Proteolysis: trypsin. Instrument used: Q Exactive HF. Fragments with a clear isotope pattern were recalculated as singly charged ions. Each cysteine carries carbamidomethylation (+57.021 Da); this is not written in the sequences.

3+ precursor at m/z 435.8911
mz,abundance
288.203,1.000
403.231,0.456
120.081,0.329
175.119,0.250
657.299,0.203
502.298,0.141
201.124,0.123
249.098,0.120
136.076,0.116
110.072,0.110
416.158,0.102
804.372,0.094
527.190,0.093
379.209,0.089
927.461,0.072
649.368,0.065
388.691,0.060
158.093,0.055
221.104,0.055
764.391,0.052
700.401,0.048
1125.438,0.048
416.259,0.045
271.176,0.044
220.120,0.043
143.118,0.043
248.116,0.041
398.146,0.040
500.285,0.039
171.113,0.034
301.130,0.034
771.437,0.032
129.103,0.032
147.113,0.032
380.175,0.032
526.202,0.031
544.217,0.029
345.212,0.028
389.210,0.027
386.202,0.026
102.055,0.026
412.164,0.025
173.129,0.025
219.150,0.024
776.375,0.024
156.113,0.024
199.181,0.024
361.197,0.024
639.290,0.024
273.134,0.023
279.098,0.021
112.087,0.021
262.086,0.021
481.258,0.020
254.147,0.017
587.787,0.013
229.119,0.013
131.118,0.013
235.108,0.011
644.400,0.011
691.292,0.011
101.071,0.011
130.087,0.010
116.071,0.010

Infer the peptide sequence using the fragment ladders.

Neutral precursor mass: 1304.651 Da, from m/z 435.8911 at charge 3+.

y series, read from the C-terminus, starting from water plus a proton (19.018):
y1 175.119: +156.101 = R
y2 288.203: +113.084 = L/I
y3 403.231: +115.028 = D
y4 502.298: +99.067 = V
y5 649.368: +147.070 = F
y6 764.391: +115.023 = D
y7 927.461: +163.070 = Y
What remains between the final y ion and the whole peptide (MH+)? 378.20 = residues not identified by this step

b series from the N-terminal end, starting value H+ (1.007):
b ion 379.209: +378.202 = residues not identified by this step
b ion 657.299: +278.090 = tentatively D + Y, or F + M, or M + M(+15.99), order unknown
b ion 804.372: +147.073 = F

These steps get as far as [378.202 Da]YDFVDLR, leaving the gaps open. Any L could be I.

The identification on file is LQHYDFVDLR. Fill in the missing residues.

378.202 Da is LQH, whose residues add up to 378.202.
Whole peptide: calculated 1304.651 Da, measured 1304.651.

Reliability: very strong
Ion assignments: 288.203 [y2], 403.231 [y3], 120.081 [imm F], 175.119 [y1], 657.299 [b5], 502.298 [y4], 201.124 [int(DL-CO)], 136.076 [imm Y], 110.072 [imm H], 416.158 [int(HYD)], 804.372 [b6], 379.209 [b3], 927.461 [y7], 649.368 [y5], 158.093 [y1-NH3], 764.391 [y6], 271.176 [y2-NH3], 301.130 [int(HY)], 544.217 [int(QHYD)], 386.202 [y3-NH3], 776.375 [a6], 361.197 [b3-H2O], 639.290 [b5-H2O], 273.134 [int(HY-CO)], 279.098 [int(YD)], 112.087 [imm R-NH3], 587.787 [y9-H2O++], 229.119 [int(DL)], 101.071 [imm Q]